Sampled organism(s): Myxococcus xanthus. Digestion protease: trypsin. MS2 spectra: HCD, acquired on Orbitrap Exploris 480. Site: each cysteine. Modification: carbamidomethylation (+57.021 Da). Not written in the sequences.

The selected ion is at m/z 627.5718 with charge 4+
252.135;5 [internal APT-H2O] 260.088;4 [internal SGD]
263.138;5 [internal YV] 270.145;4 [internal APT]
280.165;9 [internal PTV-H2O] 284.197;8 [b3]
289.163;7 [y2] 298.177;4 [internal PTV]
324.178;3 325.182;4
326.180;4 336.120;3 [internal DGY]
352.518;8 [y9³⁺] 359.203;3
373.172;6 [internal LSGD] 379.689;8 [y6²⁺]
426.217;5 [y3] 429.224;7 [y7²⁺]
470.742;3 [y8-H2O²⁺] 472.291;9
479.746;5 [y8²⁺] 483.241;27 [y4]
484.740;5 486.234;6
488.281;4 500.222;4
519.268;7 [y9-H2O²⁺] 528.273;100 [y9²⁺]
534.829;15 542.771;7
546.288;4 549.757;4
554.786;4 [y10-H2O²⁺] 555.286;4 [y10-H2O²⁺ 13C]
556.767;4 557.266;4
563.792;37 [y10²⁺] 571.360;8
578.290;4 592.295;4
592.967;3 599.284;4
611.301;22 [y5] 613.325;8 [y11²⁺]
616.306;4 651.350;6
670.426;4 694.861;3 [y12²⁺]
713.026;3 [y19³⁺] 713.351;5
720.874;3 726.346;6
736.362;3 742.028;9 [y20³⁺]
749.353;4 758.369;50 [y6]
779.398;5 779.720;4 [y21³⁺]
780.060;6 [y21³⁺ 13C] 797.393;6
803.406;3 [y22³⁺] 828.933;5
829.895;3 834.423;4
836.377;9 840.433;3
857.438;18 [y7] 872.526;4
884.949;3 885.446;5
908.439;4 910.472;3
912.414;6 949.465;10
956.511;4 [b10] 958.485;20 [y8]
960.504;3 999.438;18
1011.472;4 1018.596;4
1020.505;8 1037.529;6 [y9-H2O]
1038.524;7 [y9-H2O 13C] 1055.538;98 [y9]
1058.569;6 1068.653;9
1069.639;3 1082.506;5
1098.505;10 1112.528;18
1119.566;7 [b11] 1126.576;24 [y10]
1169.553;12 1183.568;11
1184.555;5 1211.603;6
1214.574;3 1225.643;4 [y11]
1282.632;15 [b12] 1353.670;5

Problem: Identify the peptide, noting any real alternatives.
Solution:
1) VALSGDLKDGYYVAPTVFQGHNR [confident, 99%]